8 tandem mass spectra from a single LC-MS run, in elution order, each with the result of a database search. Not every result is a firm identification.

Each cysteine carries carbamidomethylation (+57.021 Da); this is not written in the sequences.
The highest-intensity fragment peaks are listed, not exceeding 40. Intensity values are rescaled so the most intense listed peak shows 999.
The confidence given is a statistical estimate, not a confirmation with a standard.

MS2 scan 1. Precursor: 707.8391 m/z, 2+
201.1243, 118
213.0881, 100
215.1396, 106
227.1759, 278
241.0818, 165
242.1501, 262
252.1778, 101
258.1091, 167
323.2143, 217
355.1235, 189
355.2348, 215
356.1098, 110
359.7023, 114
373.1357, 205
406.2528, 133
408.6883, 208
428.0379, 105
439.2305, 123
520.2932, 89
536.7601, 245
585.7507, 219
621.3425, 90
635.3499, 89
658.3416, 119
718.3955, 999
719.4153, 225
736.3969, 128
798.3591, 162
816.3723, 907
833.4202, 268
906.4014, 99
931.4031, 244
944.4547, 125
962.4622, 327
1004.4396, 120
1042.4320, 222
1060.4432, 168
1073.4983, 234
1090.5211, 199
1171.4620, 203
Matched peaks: y2+ +AR(+6.02) 252.1778; y3+ +A 323.2143; y7+ 816.3723; y7++ 408.6883; y8+ +D 931.4031; y9+ +E 1060.4432; b2+ +IL 227.1759; b3+ +Q 355.2348; y4-H3PO4+ 406.2528; y5-H3PO4+ 520.2932; y6-H3PO4+ 621.3425; y7-H3PO4+ 718.3955; y7-H2O+ 798.3591; y7-H3PO4++ 359.7023; y8-H3PO4+ 833.4202; y9-H3PO4+ 962.4622; y9-H2O+ 1042.4320; y10-H3PO4+ 1090.5211; y10-H2O++ 585.7507; int. DP 213.0881; int. LQ 242.1501; int. QE 258.1091; int. QED-H2O 355.1235; int. QED 373.1357
Proposed peptides:
1. ILQEDPTNT(+79.97)AAR(+6.02), probability 95%
From protein: ER membrane protein complex subunit 2 (EMC2, Q15006)
Location: 113-124
Protein's organism: Homo sapiens
Neutral mass: 1413.664 Da

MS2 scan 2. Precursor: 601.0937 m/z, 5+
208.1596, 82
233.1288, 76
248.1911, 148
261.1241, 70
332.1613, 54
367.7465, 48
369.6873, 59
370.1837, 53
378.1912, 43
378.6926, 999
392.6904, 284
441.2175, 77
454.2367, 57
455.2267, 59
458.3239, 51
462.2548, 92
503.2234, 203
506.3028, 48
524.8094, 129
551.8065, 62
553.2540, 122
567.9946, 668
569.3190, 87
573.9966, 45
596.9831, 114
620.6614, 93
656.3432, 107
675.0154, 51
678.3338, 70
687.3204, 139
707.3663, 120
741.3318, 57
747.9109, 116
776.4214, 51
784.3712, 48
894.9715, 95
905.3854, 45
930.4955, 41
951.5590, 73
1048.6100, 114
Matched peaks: y2+ +PK(+4.03) 248.1911; y4+ +PL 458.3239; y9+ 951.5590; y10+ +P 1048.6100; y10++ 524.8094; y16++ 894.9715; y16+++ 596.9831; y17++ +A 930.4955; y17+++ 620.6614; y18+++ +Y 675.0154; y19+++ +P 707.3663; b5-H3PO4+ 687.3204; b6-H3PO4+ 784.3712; b6-H3PO4++ 392.6904; b7-H3PO4++ 441.2175; int. PYA 332.1613; int. PSHQQY 741.3318
Proposed peptides:
1. YR(+6.02)EYS(+79.97)PPYAPSHQQYPPSHATPLPK(+4.03), probability 90%
From protein: Zinc finger CCCH domain-containing protein 4 (ZC3H4, Q9UPT8)
Location: 155-179
Protein's organism: Homo sapiens
Neutral mass: 3000.432 Da

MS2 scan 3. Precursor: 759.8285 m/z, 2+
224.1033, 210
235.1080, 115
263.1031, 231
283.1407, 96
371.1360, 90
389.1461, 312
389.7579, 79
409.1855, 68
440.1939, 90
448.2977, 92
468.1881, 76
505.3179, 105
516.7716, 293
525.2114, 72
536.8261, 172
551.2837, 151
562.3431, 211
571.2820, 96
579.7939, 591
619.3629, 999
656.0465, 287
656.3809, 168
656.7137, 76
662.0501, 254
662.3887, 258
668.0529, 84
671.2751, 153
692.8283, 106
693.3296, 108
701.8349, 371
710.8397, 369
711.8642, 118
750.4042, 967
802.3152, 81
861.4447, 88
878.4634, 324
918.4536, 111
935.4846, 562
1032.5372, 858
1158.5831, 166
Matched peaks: y4+ 448.2977; y5+ +G 505.3179; y6+ +G 562.3431; y7+ +G 619.3629; y8+ +M 750.4042; y9+ +Q 878.4634; y10+ +G 935.4846; y11+ +P 1032.5372; y11++ 516.7716; b2+ +FD 263.1031; y10-NH3+ 918.4536; y12-H3PO4++ 551.2837; y13-H3PO4+ 1158.5831; y13-H3PO4++ 579.7939; b4-H3PO4+ 389.1461; b7-H3PO4+ 671.2751; b8-H3PO4+ 802.3152; a2+ 235.1080; precursor-H3PO4++ 710.8397; int. PGQ 283.1407
Proposed peptides:
1. FDGS(+79.97)PGQMGGGGPLR(+6.02), probability 99%
From protein: Pre-mRNA cleavage complex 2 protein Pcf11 (PCF11, O94913)
Location: 791-805
Protein's organism: Homo sapiens
Neutral mass: 1517.642 Da

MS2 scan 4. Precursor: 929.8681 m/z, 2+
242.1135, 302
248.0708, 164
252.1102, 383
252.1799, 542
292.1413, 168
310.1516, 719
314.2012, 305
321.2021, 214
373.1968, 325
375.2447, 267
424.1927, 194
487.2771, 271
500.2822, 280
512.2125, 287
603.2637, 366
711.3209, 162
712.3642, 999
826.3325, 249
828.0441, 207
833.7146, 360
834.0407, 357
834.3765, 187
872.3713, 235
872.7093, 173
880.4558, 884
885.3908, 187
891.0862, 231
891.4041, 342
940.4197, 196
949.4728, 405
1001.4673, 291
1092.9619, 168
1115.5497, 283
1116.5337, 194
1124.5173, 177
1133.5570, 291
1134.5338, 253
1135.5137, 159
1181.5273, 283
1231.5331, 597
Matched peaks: y2+ +YK(+4.03) 314.2012; y3+ +W 500.2822; y5+ +PD 712.3642; y7+ +PA 880.4558; y10+ +PSS(+79.97) 1231.5331; y8-H3PO4+ 949.4728; y10-H3PO4+ 1133.5570; b3-H3PO4+ 242.1135
Proposed peptides:
1. ATS(+79.97)SSNPSS(+79.97)PAPDWYK(+4.03), probability 25%
2. ATSSS(+79.97)NPSS(+79.97)PAPDWYK(+4.03), probability 20%
3. ATSS(+79.97)SNPSS(+79.97)PAPDWYK(+4.03), probability 20%
4. AT(+79.97)SSSNPSS(+79.97)PAPDWYK(+4.03), probability 20%
5. another sequence or form, probability 15%
Too few site-determining ions to place the modification firmly.
From protein: Transcriptional regulator ATRX (ATRX, P46100)
Location: 1988-2003
Protein's organism: Homo sapiens
Neutral mass: 1857.722 Da

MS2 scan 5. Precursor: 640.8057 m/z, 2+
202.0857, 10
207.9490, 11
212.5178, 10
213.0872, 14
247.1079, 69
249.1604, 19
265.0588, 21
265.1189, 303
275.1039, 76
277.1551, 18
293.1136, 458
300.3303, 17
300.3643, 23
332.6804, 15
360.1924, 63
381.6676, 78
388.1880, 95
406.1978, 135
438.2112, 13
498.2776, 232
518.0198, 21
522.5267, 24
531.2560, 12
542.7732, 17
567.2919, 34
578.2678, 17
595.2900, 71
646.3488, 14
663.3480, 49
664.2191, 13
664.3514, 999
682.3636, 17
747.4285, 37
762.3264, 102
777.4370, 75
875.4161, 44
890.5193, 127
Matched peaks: y4+ 498.2776; y6+ +PS(+79.97) 762.3264; y6++ 381.6676; y7+ +I 875.4161; y7++ 438.2112; b2+ +EY 293.1136; b3+ +I 406.1978; y6-H3PO4+ 664.3514; y6-H3PO4++ 332.6804; y7-H3PO4+ 777.4370; y8-H3PO4+ 890.5193; b2-H2O+ 275.1039; b3-H2O+ 388.1880; a2+ 265.1189; int. YI-CO 249.1604; int. PS(+79.97) 265.0588; int. YI 277.1551
Proposed peptides:
1. EYIIPS(+79.97)PGYR(+6.02), probability 99%
From protein: ATP-binding cassette sub-family C member 5 (ABCC5, O15440)
Location: 9-18
Protein's organism: Homo sapiens
Neutral mass: 1279.597 Da

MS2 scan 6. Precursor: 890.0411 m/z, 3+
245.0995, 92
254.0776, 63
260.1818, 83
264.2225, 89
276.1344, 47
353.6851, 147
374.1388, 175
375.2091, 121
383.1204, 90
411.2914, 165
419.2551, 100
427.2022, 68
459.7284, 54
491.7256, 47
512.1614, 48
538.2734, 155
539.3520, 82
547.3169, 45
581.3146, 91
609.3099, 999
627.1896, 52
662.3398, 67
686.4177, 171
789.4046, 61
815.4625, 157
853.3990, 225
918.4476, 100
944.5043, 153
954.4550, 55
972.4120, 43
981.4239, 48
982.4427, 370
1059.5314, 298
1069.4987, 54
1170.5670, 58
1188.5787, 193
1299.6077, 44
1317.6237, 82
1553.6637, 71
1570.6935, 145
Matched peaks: y2+ +IK(+4.03) 264.2225; y3+ +F 411.2914; y4+ +Q 539.3520; y5+ +F 686.4177; y6+ +E 815.4625; y7+ +E 944.5043; y8+ +D 1059.5314; y9+ +E 1188.5787; y10+ +E 1317.6237; b2+ +R(+6.02)P 260.1818; b3+ +D 375.2091; b4+ +Y 538.2734; b5+ +A 609.3099; b6++ +P 353.6851; b7+ +M(+15.99) 853.3990; b7++ 427.2022; b8+ +E 982.4427; b8++ 491.7256; y9-H2O+ 1170.5670; y10-H2O+ 1299.6077; y16-H3PO4++ 981.4239; b7-CH4SO+ 789.4046; b8-CH4SO+ 918.4476; a5+ 581.3146; int. FQ 276.1344; int. PM(+15.99)E 374.1388
Proposed peptides:
1. R(+6.02)PDYAPM(+15.99)ESS(+79.97)DEEDEEFQFIK(+4.03), probability 50%
2. R(+6.02)PDYAPM(+15.99)ES(+79.97)SDEEDEEFQFIK(+4.03), probability 50%
Too few site-determining ions to place the modification firmly.
From protein: Microfibrillar-associated protein 1 (MFAP1, P55081)
Location: 44-64
Protein's organism: Homo sapiens
Neutral mass: 2667.101 Da

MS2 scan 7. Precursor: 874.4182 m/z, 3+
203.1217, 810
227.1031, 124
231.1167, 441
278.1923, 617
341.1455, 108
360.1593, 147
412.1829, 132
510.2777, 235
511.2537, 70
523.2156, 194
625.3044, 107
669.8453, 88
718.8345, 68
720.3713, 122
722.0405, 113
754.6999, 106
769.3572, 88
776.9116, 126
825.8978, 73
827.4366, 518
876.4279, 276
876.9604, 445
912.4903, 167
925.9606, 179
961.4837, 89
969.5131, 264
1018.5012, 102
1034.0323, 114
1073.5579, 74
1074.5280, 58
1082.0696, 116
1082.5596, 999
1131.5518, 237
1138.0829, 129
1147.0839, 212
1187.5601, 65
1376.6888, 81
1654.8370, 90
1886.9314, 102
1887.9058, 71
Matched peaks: y2+ +PR(+6.02) 278.1923; y11++ 718.8345; y12++ +T 769.3572; y13++ +I 825.8978; y14++ +T 876.4279; y15++ +V 925.9606; y16++ +A 961.4837; y17++ +N 1018.5012; y19++ +PE 1131.5518; y19+++ 754.6999; b2+ +MV 231.1167; b3+ +E 360.1593; y4-H3PO4+ 510.2777; y5-H3PO4+ 625.3044; y11-H3PO4++ 669.8453; y12-H3PO4++ 720.3713; y13-H3PO4++ 776.9116; y14-H3PO4++ 827.4366; y16-H3PO4++ 912.4903; y17-H3PO4++ 969.5131; y18-H3PO4++ 1034.0323; y19-H3PO4++ 1082.5596; y20-H3PO4++ 1147.0839; y20-NH3++ 1187.5601; a2+ 203.1217; int. EP 227.1031; int. PEN 341.1455; int. PENA 412.1829; int. PENAV 511.2537
Proposed peptides:
1. MVEPENAVTITPLR(+6.02)PEDDYS(+79.97)PR(+6.02), probability 99%
From protein: Protein scribble homolog (SCRIB, Q14160)
Location: 816-837
Protein's organism: Homo sapiens
Neutral mass: 2620.233 Da

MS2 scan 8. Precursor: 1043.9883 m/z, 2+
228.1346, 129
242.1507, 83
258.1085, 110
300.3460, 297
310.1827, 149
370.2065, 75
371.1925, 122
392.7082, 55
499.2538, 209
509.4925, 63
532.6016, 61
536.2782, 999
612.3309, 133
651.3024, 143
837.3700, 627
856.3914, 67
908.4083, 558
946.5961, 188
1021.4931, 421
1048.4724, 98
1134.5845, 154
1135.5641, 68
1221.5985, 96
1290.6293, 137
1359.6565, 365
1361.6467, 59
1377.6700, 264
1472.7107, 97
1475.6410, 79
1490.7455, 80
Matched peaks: y2+ +ER(+6.02) 310.1827; y4+ +PE 536.2782; y5+ +D 651.3024; y7+ +GE 837.3700; y8+ +A 908.4083; y9+ +L 1021.4931; y10+ +I 1134.5845; y11+ +S 1221.5985; y13+ +SS(+79.97) 1475.6410; b3+ +AAV 242.1507; b4+ +Q 370.2065; b5+ +E 499.2538; b6+ +L 612.3309; y12-H3PO4+ 1290.6293; y13-H3PO4+ 1377.6700; y14-H3PO4+ 1490.7455; b10-H2O+ 1048.4724; int. VQ 228.1346; int. QE 258.1085; int. QEL 371.1925
Proposed peptides:
1. AAVQELSS(+79.97)SILAGEDPEER(+6.02), probability 75%
2. AAVQELS(+79.97)SSILAGEDPEER(+6.02), probability 15%
3. AAVQELSSS(+79.97)ILAGEDPEER(+6.02), probability 10%
Too few site-determining ions to place the modification firmly.
From protein: Presenilin-1 (PSEN1, P49768)
Location: 359-377
Protein's organism: Homo sapiens
Neutral mass: 2085.962 Da

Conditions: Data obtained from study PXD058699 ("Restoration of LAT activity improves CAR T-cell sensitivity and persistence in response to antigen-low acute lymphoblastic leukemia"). Sample species: Homo sapiens. Sample conditions: strain: Jurkat (CD22BBz CAR clone) co-incubated with NALM6; material: cells; time: 15 min co-incubation; extract: phosphopeptides (TiO2 and Fe-NTA enrichment); fraction: high pH fraction 6. The sample was digested using trypsin. Instrument = Q Exactive HF-X; fragmentation = HCD.